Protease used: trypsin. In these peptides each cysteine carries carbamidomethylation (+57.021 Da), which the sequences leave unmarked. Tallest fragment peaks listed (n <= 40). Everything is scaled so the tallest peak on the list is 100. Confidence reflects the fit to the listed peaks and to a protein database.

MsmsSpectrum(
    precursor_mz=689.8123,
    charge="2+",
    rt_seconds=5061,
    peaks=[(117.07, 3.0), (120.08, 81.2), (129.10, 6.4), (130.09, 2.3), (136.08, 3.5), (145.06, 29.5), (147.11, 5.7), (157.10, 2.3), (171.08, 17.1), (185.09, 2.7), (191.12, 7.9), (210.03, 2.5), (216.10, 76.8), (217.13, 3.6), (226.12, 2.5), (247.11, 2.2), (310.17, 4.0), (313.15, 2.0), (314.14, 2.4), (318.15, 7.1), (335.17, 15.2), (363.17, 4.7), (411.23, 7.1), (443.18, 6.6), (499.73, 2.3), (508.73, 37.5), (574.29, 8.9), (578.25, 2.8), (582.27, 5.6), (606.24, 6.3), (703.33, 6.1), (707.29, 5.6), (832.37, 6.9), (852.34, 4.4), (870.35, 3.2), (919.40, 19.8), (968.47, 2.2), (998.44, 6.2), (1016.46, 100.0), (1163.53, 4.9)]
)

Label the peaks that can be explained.
147.11 = y1; 310.17 = y2; 411.23 = y3; 574.29 = y4; 703.33 = y5; 832.37 = y6; 919.40 = y7; 1016.46 = y8; 508.73 = y8^2; 1163.53 = y9; 582.27 = y9^2; 145.06 = b2; 216.10 = b3; 363.17 = b4; 129.10 = y1-18; 130.09 = y1-17; 998.44 = y8-18; 499.73 = y8-18^2; 117.07 = a2; 335.17 = a4; 157.10 = internal PS-28; 185.09 = internal PS; 314.14 = internal PSE; 443.18 = internal PSEE; 606.24 = internal PSEEY; 707.29 = internal PSEEYT; 120.08 = Imm-F; 136.08 = Imm-Y

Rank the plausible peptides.
1. SGAFPSEEYTYK (very strong)

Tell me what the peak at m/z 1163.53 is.
The peak at m/z 1163.53 comes from y9, that is, the last 9 residues (FPSEEYTYK), charge 1+.

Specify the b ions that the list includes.
b2, b3 and b4.

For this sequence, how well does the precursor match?
We calculate m/z 689.8117, so the error is +0.9 ppm.

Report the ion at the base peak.
Assignment for m/z 1016.46: y8, i.e. the last 8 residues (PSEEYTYK), charge 1+.